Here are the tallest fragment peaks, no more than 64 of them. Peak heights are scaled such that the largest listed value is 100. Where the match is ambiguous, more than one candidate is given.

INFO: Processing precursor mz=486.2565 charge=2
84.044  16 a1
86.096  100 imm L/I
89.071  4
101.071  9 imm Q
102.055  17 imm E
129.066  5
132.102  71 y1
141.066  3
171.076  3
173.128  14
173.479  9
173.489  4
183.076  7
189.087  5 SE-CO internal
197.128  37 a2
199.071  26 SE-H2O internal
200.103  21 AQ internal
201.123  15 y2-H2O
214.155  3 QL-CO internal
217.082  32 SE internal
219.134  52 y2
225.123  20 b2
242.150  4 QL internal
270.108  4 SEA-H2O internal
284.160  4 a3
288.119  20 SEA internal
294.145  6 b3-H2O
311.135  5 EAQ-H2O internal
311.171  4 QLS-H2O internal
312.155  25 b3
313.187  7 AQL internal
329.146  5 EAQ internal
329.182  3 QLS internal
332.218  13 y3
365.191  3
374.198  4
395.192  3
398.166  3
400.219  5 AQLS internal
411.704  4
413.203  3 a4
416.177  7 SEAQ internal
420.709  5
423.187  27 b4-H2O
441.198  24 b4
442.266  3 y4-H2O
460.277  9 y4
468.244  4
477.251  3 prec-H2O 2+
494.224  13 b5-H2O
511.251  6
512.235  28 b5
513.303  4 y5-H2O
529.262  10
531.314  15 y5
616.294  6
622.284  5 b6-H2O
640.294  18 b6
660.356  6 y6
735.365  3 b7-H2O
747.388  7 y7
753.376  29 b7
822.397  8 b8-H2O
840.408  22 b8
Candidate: [Gln->pyro-Glu]-QLSEAQLSL
Match confidence: 99%
Elemental formula: C42H70N10O16
Matched intensity: 89%
Backbone bonds with an ion: 7 of 8
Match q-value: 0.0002
Protein: Endoplasmic reticulum membrane sensor NFE2L1 (NFE2L1, Q14494)
Location: 646-654
Species: Homo sapiens
Residues the ladder does not order: Q1-L2

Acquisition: Sample species: Homo sapiens. Sample details: run type: fraction series; strain: SK-N-MC expressing HLA-A*02:01; material: cells; health: Ewing sarcoma; treatment: interferon gamma; dose: 100 IU/mL; time: 24 h; extract: HLA class I peptides (bb7.2 immunoprecipitation); fraction: 9. There was no protease digestion in this experiment. Tandem mass spectra were obtained on Orbitrap Fusion by means of HCD fragmentation.